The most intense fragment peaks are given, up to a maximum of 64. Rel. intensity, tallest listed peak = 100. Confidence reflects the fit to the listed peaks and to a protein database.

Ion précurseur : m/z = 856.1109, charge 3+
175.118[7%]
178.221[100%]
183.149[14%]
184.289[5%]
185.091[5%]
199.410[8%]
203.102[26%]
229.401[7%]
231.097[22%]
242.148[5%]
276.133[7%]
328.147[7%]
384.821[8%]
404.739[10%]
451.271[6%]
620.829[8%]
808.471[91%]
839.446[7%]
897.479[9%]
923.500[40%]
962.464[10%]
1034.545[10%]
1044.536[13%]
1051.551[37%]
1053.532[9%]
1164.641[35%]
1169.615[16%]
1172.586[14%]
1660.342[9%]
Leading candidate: TEPITK[+114.0429]DLDFQLQDPFLLYR (good)
Bonds covered: 8 of 19
Taxon: Homo sapiens
Order not fixed by the main ion series: T1-E2, I4-Q11, P15-L17, L18-Y19
Peak identities:
- y(1), 175.118
- y(3), 451.271
- y(6), 808.471
- y(6)^2, 404.739
- y(7), 923.500
- y(8), 1051.551
- y(9), 1164.641
- b(2), 231.097
- b(3), 328.147
- a(2), 203.102
- int. QL, 242.148
- int. FQ, 276.133

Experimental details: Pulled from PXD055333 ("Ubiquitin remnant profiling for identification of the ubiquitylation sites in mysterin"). The biological source of the sample is Homo sapiens. Sample conditions: strain: HEK293T; material: cells; genotype: mysterin RING finger and ATPase mutant (H4014N/K2426A/K2775A) overexpression; extract: K-ε-GG ubiquitin remnant peptide enrichment. Peptides were generated by digestion with trypsin. Peptides were fragmented with HCD and the spectra were recorded on Orbitrap Fusion Lumos.